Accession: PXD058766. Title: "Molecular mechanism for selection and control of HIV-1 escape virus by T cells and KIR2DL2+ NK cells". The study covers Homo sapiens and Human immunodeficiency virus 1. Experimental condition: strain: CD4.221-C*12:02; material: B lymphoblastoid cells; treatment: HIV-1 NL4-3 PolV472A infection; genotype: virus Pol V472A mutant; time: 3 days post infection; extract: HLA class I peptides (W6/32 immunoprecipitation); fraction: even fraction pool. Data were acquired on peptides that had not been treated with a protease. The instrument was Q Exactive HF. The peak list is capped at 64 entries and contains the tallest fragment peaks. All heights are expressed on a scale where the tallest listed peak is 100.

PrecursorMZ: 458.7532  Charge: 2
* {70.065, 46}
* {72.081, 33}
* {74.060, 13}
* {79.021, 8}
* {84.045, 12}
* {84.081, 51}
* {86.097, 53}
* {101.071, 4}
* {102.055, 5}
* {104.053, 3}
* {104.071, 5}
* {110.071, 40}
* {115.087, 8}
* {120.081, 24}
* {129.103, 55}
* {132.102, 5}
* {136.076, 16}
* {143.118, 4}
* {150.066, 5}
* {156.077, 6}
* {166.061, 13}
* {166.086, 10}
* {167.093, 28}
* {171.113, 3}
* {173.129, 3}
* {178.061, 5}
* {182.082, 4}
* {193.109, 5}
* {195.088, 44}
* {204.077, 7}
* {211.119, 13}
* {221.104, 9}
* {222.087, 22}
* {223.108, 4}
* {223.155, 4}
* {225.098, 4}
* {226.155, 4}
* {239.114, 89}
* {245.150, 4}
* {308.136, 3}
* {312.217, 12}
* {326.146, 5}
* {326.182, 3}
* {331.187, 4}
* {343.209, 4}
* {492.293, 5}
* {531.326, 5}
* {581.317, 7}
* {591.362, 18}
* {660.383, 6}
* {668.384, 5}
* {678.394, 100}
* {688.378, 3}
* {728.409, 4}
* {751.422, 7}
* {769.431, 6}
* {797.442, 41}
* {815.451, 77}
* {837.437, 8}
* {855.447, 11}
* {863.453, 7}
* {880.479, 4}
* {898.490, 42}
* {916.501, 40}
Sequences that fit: {"THSVRIGF": "secure"}
Modified residues: none
Formula: C41H65N13O11
Calculated monoisotopic mass: 915.4926 Da
Mass error: -0.9 ppm
Matched intensity: 56%
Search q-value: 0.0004
From protein: Integrin beta-7 (ITGB7, P26010)
Location: 186-193
Protein's organism: Homo sapiens
Observed mass: 915.492 Da
Peaks accounted for: 166.086 = y1, 223.108 = y2, 492.293 = y4, 591.362 = y5, 678.394 = y6, 815.451 = y7, 239.114 = b2, 326.146 = b3, 581.317 = b5, 751.422 = b7, 660.383 = y6-18, 331.187 = y6-17^2, 797.442 = y7-18, 221.104 = b2-18, 308.136 = b3-18, 74.060 = a1, 211.119 = a2, 916.501 = prec, 143.118 = internal-IG-28, 171.113 = internal-IG, 225.098 = internal-HS, 343.209 = internal-SVR, 72.081 = Imm-V, 86.097 = Imm-L/I, 110.071 = Imm-H, 120.081 = Imm-F